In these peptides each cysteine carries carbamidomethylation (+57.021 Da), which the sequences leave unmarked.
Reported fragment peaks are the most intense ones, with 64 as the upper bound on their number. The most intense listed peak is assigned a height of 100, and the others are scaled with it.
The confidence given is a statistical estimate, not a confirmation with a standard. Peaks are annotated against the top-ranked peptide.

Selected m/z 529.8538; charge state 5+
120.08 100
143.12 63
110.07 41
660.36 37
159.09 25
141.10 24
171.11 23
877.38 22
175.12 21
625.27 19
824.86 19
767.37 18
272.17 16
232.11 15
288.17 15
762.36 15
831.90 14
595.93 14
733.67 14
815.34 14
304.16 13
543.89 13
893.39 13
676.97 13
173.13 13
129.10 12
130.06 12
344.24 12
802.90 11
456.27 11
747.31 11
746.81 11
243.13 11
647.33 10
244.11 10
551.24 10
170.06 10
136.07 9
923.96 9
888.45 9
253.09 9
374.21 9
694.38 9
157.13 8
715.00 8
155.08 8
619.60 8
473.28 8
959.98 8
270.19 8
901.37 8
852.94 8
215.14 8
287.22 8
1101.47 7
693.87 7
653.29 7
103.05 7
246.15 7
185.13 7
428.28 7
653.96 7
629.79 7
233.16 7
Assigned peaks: 110.07 imm. H | 120.08 imm. F | 159.09 imm. W | 175.12 y1 | 270.19 b2 | 304.16 y2 | 428.28 a3 | 456.27 b3 | 543.89 y13+++ | 551.24 y9++ | 647.33 y5 | 660.36 b5 | 746.81 y12++ | 747.31 y12++ 13C | 762.36 y6 | 815.34 y13++ | 877.38 y7 | 901.37 y15++ | 1101.47 y9
Sequence: RIWFGIATAHDFESHDDITEER
Match probability: 0.99
Other contenders: none in contention
Molecular formula: C117H169N33O38; Precursor error: +0.8 ppm; Bond coverage: 12 of 21; Order not fixed by the main ion series: R1-I2, F4-G5, I6-A7, T8-A9, D11-E13, S14-H15, I18-E20

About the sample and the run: Conditions of this sample: organism: Arabidopsis thaliana; strain: Col-0; material: purified chloroplasts from rosette leaves; time: about 9 weeks after sowing; medium: potting mix, short day (10 h light); extract: PreOmics iST lysis, S-trap tryptic digest. Proteolysis was carried out with trypsin. Spectra were acquired by HCD fragmentation; the instrument was Q Exactive HF.